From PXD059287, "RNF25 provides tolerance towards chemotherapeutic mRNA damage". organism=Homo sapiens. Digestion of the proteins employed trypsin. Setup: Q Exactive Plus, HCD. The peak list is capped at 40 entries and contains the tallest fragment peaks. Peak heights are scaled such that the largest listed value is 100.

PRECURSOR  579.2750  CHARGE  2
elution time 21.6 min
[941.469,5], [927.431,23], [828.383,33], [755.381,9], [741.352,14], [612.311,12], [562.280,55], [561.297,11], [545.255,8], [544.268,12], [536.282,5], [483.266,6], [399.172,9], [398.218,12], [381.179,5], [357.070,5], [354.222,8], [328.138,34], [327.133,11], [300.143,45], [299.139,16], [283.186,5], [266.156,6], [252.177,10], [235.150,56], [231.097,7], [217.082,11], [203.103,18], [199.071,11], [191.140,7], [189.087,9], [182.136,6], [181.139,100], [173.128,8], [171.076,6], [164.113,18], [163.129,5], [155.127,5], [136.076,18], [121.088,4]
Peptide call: ESLSEEEAQK(+8.01)
How sure: 0.99
Could also be: none
Theoretical neutral mass: 1156.5339 Da; Mass error: +1.3 ppm; Explained intensity: 19%; Bond coverage: 8 of 9; Taxon: Homo sapiens; Observed mass: 1156.535 Da; Stretches of unproven order: E1-S2
Marked peaks: 155.127 y1, 189.087 a2, 199.071 b2-H2O, 217.082 b2, 266.156 y2-NH3, 283.186 y2, 354.222 y3, 483.266 y4, 612.311 y5, 741.352 y6, 828.383 y7, 941.469 y8